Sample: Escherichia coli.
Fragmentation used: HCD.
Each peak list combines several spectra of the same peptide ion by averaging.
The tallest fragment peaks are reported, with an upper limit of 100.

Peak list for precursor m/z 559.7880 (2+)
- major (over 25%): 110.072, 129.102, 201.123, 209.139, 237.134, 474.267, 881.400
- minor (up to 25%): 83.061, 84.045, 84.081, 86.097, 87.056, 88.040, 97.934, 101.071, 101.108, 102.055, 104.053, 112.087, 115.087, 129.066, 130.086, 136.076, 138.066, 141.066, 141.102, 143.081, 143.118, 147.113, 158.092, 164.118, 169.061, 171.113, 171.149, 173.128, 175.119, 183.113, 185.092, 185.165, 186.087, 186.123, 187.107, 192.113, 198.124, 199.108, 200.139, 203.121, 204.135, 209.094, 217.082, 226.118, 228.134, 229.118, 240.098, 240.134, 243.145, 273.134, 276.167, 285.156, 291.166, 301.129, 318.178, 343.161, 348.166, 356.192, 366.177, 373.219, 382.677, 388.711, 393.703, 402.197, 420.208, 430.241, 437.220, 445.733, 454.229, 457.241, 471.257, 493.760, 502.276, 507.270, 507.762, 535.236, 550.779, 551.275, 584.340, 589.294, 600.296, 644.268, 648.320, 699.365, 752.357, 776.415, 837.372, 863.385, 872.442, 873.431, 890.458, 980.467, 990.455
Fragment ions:
ion	m/z
y1 +K	147.113
y2 +G	204.135
y3 +S	291.166
y4 +E	420.208
y5 +D	535.236
y6 +L	648.320
y7 +K	776.415
y7^2+	388.711
y8 +N	890.458
y8^2+	445.733
y9^2+ +I	502.276
b2 +DI	229.118
b3 +N	343.161
b4 +K	471.257
b5 +L	584.340
b6 +D	699.365
y1-H2O	129.102
y1-NH3	130.086
y2-H2O	186.123
y2-NH3	187.107
y4-H2O	402.197
y8-H2O	872.442
y8-NH3	873.431
y8-NH3^2+	437.220
y9-NH3^2+	493.760
b4-NH3	454.229
a1	88.040
a2	201.123
prec-H2O^2+	550.779
prec-NH3^2+	551.275
imm. E-H2O	84.045
imm. K-NH3	84.081
imm. L/I	86.097
imm. N	87.056
imm. K	101.108
imm. E	102.055
Matches: {"DINKLDESGK": "secure, 99%"}
PTMs: none
Elemental formula: C46H79N13O19
Calculated monoisotopic mass: 1117.5615 Da
Matched intensity: 37%
Bonds covered: 9 of 9
Species: Escherichia coli
Residues whose order the peaks leave open: none